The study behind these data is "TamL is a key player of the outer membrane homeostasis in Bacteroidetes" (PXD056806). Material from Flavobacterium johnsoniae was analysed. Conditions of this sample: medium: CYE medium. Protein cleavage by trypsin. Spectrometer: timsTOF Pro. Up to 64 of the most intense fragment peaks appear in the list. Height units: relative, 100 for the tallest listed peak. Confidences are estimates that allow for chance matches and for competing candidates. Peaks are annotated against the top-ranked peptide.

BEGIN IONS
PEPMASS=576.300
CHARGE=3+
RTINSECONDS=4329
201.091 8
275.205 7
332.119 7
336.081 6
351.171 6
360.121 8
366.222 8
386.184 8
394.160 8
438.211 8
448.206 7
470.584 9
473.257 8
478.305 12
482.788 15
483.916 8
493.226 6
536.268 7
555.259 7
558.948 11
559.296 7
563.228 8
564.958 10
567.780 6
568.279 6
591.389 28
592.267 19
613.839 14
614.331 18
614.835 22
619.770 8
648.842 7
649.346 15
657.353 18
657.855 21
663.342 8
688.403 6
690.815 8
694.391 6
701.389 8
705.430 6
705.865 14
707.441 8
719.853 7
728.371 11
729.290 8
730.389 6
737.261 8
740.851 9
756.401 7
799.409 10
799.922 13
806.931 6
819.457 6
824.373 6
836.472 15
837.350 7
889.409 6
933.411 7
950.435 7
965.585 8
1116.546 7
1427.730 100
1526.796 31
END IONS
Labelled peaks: 478.305: y4, 591.389: y5, 705.430: y6, 836.472: y7, 482.788: y8(2+), 613.839: y10(2+), 657.353: y11(2+), 1427.730: y12, 1526.796: y13, 799.409: y14(2+), 201.091: b2, 688.403: y6-NH3, 819.457: y7-NH3, 648.842: y11-NH3(2+), 705.865: y12-NH3(2+), 657.855: y11(2+) M+1
Call: EAVNSFDKMNILAFK
Match probability: 99%
Matched intensity: 43% | Backbone bonds with an ion: 10 of 14 | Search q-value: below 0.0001 | Taxon: Flavobacterium johnsoniae | Precursor neutral mass: 1725.878 Da | Residues the ladder does not order: F6-D7, L12-K15